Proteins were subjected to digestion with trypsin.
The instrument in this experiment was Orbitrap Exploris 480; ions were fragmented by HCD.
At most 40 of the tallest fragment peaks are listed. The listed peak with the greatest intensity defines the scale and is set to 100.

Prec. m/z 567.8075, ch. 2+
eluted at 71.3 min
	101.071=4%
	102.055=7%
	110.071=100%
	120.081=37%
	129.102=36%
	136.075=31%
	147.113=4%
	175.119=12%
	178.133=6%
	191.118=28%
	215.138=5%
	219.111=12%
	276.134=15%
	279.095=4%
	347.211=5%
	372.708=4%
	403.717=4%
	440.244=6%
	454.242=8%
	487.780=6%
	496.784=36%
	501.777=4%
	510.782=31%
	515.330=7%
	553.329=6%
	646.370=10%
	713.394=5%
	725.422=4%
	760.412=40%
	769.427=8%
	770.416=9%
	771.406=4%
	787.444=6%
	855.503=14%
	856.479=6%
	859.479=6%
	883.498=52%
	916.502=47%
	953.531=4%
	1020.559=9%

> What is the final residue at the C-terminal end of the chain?
Arginine [R].

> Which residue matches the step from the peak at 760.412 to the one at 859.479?
The spacing of 99.067 matches valine (V), whose residue mass is 99.068.

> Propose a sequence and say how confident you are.
AFGVNMQIVR
Match probability: 99%

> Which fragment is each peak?
175.119 y1 | 515.330 y4 | 646.370 y5 | 760.412 y6 | 859.479 y7 | 916.502 y8 | 219.111 b2 | 276.134 b3 | 191.118 a2 | 101.071 immonium Q | 120.081 immonium F

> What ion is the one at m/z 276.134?
The peak at m/z 276.134 belongs to b3, i.e. the first 3 residues (AFG), charge 1+.

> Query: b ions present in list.
b2 and b3.

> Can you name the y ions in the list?
y1, y4, y5, y6, y7 and y8.